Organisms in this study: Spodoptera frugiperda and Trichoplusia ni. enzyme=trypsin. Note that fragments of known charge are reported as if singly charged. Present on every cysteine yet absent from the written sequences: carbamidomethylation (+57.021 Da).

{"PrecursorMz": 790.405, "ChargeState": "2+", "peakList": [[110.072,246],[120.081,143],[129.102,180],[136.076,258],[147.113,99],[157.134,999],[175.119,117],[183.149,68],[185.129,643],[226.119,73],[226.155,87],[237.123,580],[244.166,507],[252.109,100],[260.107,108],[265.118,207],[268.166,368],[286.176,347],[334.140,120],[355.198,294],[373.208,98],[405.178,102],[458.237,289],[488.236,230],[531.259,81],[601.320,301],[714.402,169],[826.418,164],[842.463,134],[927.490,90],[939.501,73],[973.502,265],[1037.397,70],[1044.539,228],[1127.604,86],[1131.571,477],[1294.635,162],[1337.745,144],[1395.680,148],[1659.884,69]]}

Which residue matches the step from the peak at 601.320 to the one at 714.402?
With a residue mass of 113.084, leucine or isoleucine (L/I) matches the gap of 113.082.

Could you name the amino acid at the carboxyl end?
Residue: lysine (K).

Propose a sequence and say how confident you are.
{"AITYSAMQIIDEPK": "99%"}

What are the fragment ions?
129.10: y1-H2O
136.08: Y immonium
147.11: y1
157.13: a2
185.13: b2
226.16: y2-H2O
237.12: int TY-CO
244.17: y2
260.11: int MQ
265.12: int TY
268.17: b3-H2O
286.18: b3
355.20: y3-H2O
373.21: y3
488.24: y4
601.32: y5
714.40: y6
842.46: y7
973.50: y8
1044.54: y9
1131.57: y10
1294.64: y11
1395.68: y12

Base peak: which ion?
m/z 157.134: a2, the first 2 residues (AI), charge 1+, minus CO.

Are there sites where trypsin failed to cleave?
There are none.